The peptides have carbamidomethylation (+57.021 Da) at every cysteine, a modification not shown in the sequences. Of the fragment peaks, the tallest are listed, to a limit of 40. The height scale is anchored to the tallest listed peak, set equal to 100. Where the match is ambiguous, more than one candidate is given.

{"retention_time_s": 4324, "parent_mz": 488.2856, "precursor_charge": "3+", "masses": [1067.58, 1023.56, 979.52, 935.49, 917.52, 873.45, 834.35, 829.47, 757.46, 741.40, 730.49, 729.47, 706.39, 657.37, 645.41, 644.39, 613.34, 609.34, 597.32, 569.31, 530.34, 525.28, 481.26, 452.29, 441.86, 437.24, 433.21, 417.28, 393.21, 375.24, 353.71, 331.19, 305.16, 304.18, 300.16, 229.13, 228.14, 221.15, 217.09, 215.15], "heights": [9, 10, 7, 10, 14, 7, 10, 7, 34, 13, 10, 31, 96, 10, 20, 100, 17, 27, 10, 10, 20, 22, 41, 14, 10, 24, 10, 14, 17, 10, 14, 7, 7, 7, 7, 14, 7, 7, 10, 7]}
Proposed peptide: RFILNLPSFTVR (very likely)
Modified residues: none
Elemental formula: C69H111N19O16
Monoisotopic mass: 1461.8456 Da
Precursor error: -7.3 ppm
Explained intensity: 35%
Bond coverage: 5 of 11
Protein match: Proteasome subunit beta (psmb2, A0A060XRN2)
Measured neutral mass: 1461.835 Da
Order not shown by the fragments: R1-F2, I3-N5, S8-F9, T10-R12
Peak labels: 304.18 is b(2)+, 375.24 is y(3)+, 433.21 is int. PSFT, 609.34 is y(5)+, 644.39 is b(5)+, 706.39 is y(6)+

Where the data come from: This sample is of Oncorhynchus mykiss origin. The sample: material: posterior intestinal mucosa; treatment: Yersinia ruckeri biotype 2 (A7959-11) bath exposure; time: 3 days post exposure; extract: FASP tryptic digest. Digestion enzyme: trypsin. Spectra from TripleTOF 5600.